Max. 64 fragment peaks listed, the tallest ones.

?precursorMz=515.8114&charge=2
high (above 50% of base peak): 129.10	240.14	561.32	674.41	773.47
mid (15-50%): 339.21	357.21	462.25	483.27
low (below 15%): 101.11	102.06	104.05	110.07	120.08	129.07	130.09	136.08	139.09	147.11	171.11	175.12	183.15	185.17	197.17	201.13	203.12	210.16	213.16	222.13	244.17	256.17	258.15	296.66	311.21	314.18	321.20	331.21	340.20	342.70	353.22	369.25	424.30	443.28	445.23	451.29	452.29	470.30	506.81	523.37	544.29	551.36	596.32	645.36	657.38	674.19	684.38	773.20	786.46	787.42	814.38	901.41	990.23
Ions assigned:
  175.12 y1 +R
  331.21 y3 +GV
  462.25 y4 +M
  561.32 y5 +V
  674.41 y6 +I
  773.47 y7 +V
  451.29 y8²⁺ +K
  258.15 b2 +EK
  357.21 b3 +V
  470.30 b4 +I
  314.18 y3-NH3
  445.23 y4-NH3
  544.29 y5-NH3
  657.38 y6-NH3
  240.14 b2-H2O
  339.21 b3-H2O
  452.29 b4-H2O
  551.36 b5-H2O
  102.06 a1
  506.81 precursor-H2O²⁺
  185.17 internal VI-CO
  213.16 internal VI
  101.11 imm(K)
  104.05 imm(M)
Proposed sequence: EKVIVMGVR
ID confidence: 99%
Elemental formula: C45H83N13O12S; Monoisotopic mass: 1029.6005 Da; Error: +7.5 ppm; Intensity explained: 69%; Cleavages seen: 7 of 8; Protein: UDP-glucose 6-dehydrogenase (C3Y92_12650, A0A4P6I2H5); Position in protein: 196-204; Precursor neutral mass: 1029.608 Da; Residues the ladder does not order: G7-V8

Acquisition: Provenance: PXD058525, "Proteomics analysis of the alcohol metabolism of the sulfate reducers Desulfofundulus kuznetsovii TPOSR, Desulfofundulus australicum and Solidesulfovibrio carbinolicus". Recorded for this sample: material: cells; genotype: wild type; treatment: electron donor: ethanol; dose: 20 mM; medium: sulfate basal medium with cobalt and vitamin B12; time: mid-exponential phase. Protease used: trypsin. Acquired on Orbitrap Exploris 480 with HCD.